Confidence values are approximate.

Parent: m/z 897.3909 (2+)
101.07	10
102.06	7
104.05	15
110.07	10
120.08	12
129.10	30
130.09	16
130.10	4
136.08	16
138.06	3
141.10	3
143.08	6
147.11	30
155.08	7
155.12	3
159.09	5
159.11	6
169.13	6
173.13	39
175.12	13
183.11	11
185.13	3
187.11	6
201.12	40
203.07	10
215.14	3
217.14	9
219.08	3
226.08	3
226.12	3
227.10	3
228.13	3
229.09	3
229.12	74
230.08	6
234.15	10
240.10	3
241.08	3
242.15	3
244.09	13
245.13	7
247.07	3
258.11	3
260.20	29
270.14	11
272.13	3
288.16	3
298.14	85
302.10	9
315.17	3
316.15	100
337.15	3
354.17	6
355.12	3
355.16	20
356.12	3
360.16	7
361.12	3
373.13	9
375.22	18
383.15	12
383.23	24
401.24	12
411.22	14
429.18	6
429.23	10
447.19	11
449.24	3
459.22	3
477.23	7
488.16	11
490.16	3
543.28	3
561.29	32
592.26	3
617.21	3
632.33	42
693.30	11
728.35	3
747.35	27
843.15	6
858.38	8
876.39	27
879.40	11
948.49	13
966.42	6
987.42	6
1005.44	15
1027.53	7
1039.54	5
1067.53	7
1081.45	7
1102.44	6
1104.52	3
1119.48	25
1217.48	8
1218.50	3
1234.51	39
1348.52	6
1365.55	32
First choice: IDSLMDNEEDAGEDLK (confident, 99%)
PTMs: none; Elemental formula: C72H116N18O33S; Precursor error: -0.0 ppm; Bond coverage: 13 of 15; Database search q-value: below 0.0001; From protein: Claspin (Claspin, Q8IRB5); Residues: 261-276; Observed mass: 1792.767 Da
Ions assigned: 102.06 immonium E, 104.05 immonium M, 129.10 y1-H2O, 130.09 y1-NH3, 147.11 y1, 201.12 a2, 203.07 int DS, 217.14 int LM-CO, 219.08 int MD-CO, 226.08 int NE-H2O, 229.12 b2, 230.08 int DN, 240.10 int AGE-H2O, 244.09 int NE, 245.13 int LM, 247.07 int MD, 258.11 int AGE, 260.20 y2, 288.16 a3, 298.14 b3-H2O, 302.10 int GED, 316.15 b3, 355.12 int NEE-H2O, 360.16 int LMD, 361.12 int MDN, 373.13 int NEE, 375.22 y3, 401.24 a4, 411.22 b4-H2O, 429.23 b4, 447.19 int DSLM, 488.16 int DNEE, 490.16 int MDNE, 543.28 y5-H2O, 561.29 y5, 632.33 y6, 747.35 y7, 858.38 y8-H2O, 876.39 y8, 987.42 y9-H2O, 1005.44 y9, 1102.44 y10-NH3, 1119.48 y10, 1217.48 y11-NH3, 1234.51 y11, 1348.52 y12-NH3, 1365.55 y12

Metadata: The sample under study is from Drosophila melanogaster. Protein digestion was performed with trypsin. Spectra were acquired by HCD fragmentation; the instrument was Q Exactive.